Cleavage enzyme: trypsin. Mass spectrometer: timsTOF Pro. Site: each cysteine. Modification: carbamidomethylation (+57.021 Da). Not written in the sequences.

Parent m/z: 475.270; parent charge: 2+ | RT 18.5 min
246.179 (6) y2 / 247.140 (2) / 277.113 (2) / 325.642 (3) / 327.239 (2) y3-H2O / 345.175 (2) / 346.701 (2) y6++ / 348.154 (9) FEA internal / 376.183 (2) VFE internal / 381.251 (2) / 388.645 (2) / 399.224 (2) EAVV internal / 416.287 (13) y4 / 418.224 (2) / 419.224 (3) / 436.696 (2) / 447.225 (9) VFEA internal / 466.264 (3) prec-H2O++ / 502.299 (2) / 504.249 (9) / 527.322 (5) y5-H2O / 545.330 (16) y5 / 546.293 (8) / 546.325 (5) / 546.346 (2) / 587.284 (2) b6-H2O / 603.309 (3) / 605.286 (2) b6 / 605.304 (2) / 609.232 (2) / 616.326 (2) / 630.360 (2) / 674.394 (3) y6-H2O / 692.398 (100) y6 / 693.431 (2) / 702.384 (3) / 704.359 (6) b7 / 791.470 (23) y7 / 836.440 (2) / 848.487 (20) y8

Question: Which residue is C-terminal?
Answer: It is lysine (K).

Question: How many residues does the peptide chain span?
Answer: 9 residues.

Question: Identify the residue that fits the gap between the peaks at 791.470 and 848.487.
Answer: The gap is 57.017, which matches glycine (G), residue mass 57.021.

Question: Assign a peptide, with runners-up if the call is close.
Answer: TGVFEAVVK, confident

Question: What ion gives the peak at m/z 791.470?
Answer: At m/z 791.470 the ion is y7, which denotes the last 7 residues (VFEAVVK), charge 1+.

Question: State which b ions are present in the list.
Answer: b6 and b7.